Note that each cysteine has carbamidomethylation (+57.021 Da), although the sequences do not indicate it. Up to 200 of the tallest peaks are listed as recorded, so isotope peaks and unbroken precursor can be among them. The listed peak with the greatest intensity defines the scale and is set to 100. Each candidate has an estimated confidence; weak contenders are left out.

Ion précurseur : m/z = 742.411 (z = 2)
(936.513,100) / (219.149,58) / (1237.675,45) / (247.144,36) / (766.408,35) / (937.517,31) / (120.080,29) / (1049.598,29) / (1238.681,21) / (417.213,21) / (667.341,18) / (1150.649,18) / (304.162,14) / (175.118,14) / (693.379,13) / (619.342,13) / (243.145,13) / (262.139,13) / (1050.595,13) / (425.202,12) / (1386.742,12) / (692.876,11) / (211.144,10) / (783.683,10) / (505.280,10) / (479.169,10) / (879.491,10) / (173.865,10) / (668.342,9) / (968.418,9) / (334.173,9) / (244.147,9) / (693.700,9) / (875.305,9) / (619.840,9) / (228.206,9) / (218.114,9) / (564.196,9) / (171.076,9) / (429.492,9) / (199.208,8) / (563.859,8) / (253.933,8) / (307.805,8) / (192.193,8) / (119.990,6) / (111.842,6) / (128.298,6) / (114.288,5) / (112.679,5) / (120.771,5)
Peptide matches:
- VFSTLGIVNKYDK	very high
Modified residues: none; Formula: C69H110N16O20; Cleavages seen: 10 of 12; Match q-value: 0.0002; Residues the ladder does not order: N9-K10, D12-K13
Peak labels: 120.080 is immonium F; 219.149 is a2; 243.145 is int NK; 247.144 is b2; 262.139 is y2; 334.173 is b3; 417.213 is b4-H2O; 425.202 is y3; 619.342 is y11++; 619.840 is y11++ iso1; 667.341 is y5; 668.342 is y5 iso1; 692.876 is y12++; 693.379 is y12++ iso1; 766.408 is y6; 879.491 is y7; 936.513 is y8; 937.517 is y8 iso1; 1049.598 is y9; 1050.595 is y9 iso1; 1150.649 is y10; 1237.675 is y11; 1238.681 is y11 iso1

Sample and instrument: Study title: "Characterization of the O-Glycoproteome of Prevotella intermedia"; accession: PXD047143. Species sampled: Prevotella intermedia ATCC 25611 = DSM 20706. Sample details: strain: ATCC 25611. The protease used was trypsin. The mass spectrometer used for acquisition was Orbitrap Fusion Lumos.